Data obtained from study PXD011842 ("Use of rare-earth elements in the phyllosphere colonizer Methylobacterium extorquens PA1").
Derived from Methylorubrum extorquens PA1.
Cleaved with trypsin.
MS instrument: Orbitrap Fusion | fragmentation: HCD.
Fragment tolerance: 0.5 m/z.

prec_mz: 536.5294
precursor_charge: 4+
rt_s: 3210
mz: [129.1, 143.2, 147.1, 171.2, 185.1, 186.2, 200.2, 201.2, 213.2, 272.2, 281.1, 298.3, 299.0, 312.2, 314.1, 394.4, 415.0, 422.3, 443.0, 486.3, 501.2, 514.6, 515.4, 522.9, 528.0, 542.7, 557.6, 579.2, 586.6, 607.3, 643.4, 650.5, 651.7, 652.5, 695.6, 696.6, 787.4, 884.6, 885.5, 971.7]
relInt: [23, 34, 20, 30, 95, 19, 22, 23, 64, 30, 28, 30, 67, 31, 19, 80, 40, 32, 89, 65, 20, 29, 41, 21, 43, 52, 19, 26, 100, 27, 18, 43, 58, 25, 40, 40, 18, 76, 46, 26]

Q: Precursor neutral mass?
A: The calculation (m/z − 1.00728) × 4 returns 2142.088 Da.

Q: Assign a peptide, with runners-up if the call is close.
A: VIVAGGQESMSLSPHAQYLR
Confidence: 99%

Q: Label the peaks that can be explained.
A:
579.2,y4
650.5,y5
787.4,y6
394.4,y6²⁺
884.6,y7
443.0,y7²⁺
971.7,y8
586.6,y10²⁺
651.7,y11²⁺
695.6,y12²⁺
213.2,b2
312.2,b3
607.3,b7-H2O
185.1,a2
885.5,y7+i